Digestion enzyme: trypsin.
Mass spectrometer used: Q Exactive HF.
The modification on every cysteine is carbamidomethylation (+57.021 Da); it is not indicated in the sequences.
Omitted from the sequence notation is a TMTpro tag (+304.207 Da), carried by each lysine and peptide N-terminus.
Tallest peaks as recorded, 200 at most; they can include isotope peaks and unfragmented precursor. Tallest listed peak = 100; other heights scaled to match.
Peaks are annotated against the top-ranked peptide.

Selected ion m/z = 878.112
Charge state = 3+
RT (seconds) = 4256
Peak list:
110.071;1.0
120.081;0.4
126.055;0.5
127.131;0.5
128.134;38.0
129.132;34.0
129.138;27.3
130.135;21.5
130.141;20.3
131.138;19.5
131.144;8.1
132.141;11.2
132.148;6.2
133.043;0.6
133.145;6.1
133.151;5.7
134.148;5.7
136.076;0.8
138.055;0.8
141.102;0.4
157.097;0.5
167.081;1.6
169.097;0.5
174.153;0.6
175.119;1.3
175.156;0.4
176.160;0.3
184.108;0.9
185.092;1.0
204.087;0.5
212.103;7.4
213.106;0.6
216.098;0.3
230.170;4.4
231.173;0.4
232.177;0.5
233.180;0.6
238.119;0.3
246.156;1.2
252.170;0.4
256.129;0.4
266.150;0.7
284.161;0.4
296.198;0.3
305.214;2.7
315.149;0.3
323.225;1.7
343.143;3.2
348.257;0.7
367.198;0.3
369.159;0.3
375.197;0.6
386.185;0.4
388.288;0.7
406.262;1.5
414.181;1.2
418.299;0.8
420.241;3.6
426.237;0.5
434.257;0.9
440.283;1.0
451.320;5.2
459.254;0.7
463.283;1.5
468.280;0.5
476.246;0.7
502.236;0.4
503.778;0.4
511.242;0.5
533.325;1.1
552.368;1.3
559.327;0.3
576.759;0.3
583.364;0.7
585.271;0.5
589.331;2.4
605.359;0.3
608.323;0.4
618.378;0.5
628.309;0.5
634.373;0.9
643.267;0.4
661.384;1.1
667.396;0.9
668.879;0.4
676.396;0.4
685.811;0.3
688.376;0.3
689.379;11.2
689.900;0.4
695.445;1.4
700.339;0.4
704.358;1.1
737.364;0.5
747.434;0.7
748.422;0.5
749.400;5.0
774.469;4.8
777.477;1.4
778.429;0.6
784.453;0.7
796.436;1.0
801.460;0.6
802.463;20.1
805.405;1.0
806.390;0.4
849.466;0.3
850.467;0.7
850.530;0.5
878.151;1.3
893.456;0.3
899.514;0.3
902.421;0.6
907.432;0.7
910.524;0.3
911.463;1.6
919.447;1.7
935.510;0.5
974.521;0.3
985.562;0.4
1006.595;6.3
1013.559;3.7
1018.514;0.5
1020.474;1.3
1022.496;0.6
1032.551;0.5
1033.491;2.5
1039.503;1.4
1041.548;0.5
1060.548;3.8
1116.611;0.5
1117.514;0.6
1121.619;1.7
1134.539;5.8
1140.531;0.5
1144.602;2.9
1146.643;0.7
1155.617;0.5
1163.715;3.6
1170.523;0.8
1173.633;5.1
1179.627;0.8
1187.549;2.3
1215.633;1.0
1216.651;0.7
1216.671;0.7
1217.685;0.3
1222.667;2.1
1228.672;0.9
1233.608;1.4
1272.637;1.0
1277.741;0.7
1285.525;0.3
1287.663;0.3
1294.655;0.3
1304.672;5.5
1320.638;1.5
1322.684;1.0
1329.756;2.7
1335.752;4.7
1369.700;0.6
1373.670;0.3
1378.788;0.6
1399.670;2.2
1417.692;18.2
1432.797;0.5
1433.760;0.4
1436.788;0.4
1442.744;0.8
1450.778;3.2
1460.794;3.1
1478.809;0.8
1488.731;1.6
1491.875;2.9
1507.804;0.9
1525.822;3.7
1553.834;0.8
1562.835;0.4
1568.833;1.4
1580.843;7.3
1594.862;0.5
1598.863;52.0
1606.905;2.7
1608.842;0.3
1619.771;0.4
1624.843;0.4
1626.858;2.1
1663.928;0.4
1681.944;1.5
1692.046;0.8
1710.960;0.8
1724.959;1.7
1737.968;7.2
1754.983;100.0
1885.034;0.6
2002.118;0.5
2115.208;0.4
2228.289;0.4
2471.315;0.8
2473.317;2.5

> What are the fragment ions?
y1 = 175.119 | y2 = 246.156 | y3 = 375.197 | y4 = 476.246 | y5 = 589.331 | y6 = 704.358 | y7 = 805.405 | y8 = 919.447 | y9 = 1033.491 | y10 = 1134.539 | y11 = 1233.608 | y12 = 1320.638 | y13 = 1417.692 | y14 = 1488.731 | y15 = 1619.771 | b1 = 406.262 | b2 = 463.283 | b4 = 689.379 | b5 = 802.463 | b6 = 899.514 | b7 = 1013.559 | b8 = 1144.602 | b9 = 1215.633 | y8-17 = 902.421 | y10-17 = 1117.514 | y13-18 = 1399.670 | y13-18^2+ = 700.339 | y17-17^2+ = 907.432 | b5-18 = 784.453 | a4 = 661.384 | a5 = 774.469 | a7 = 985.562 | a8 = 1116.611 | internal APS-18 = 238.119 | internal APS = 256.129 | internal PSV-18 = 266.150 | internal PSV = 284.161 | internal PNM = 343.143 | internal PNMA = 414.181 | tag ion = 305.214 | tag reporter = 127.131 | tag reporter = 128.134 | tag reporter = 129.132 | tag reporter = 129.138 | tag reporter = 130.135 | tag reporter = 130.141 | tag reporter = 131.138 | tag reporter = 131.144 | tag reporter = 132.141 | tag reporter = 132.148 | tag reporter = 133.145 | tag reporter = 133.151 | tag reporter = 134.148

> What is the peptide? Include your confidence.
TGPEIPNMAPSVTNNTDLTEAR - 99%

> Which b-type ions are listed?
b1, b2, b4, b5, b6, b7, b8 and b9.

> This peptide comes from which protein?
Golgin subfamily A member 1 (Golga1, A6JEW1), residues 661 to 682.